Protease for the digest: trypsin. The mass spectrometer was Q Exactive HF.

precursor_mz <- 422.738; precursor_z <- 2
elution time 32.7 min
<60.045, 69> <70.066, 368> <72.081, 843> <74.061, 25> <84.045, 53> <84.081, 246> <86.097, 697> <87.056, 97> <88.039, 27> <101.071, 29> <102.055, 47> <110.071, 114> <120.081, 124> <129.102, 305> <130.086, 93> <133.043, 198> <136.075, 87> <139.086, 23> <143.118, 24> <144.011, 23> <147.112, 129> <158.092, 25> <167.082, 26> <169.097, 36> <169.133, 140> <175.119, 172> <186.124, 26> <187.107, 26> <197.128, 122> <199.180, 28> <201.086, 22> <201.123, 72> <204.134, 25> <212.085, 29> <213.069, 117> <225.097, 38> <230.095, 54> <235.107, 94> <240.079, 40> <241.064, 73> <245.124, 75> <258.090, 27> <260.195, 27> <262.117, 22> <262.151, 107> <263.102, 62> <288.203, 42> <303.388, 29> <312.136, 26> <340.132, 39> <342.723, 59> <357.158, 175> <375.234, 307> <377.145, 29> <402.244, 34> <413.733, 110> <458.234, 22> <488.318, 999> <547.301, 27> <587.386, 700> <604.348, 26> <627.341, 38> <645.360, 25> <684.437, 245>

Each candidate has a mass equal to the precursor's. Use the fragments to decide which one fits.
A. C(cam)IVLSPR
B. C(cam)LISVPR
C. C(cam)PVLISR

Answer: C (C(cam)PVLISR).

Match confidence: 98%
Assignments:
m/z 60.045: immonium S
m/z 70.066: immonium P
m/z 72.081: immonium V
m/z 86.097: immonium L/I
m/z 133.043: a1
m/z 158.092: y1-NH3
m/z 169.133: internal PV-CO
m/z 175.119: y1
m/z 197.128: internal PV
m/z 201.123: internal IS
m/z 230.095: a2
m/z 240.079: b2-H2O
m/z 245.124: y2-NH3
m/z 258.090: b2
m/z 262.151: y2
m/z 342.723: y6²⁺
m/z 357.158: b3
m/z 375.234: y3
m/z 413.733: prec-H2O²⁺
m/z 488.318: y4
m/z 587.386: y5
m/z 684.437: y6